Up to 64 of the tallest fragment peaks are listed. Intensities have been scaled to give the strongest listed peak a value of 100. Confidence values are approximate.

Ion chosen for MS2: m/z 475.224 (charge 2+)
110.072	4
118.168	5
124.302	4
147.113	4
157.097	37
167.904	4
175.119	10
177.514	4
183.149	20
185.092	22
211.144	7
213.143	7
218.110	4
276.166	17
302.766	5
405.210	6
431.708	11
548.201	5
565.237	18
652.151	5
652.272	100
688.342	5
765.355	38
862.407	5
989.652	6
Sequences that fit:
* SPISC[Carbamidomethyl]ETR [99%]
Modifications: carbamidomethylation on C5; Monoisotopic mass: 948.4335 Da; Cleavages seen: 7 of 7; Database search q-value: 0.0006
Assignments: 175.12 is y1 +R | 276.17 is y2 +T | 405.21 is y3 +E | 565.24 is y4 +C[Carbamidomethyl] | 652.27 is y5 +S | 765.36 is y6 +I | 862.41 is y7 +P | 431.71 is y7++ | 185.09 is b2 +SP | 157.10 is a2 | 183.15 is PI-CO internal | 211.14 is PI internal

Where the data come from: Proteins were digested with trypsin.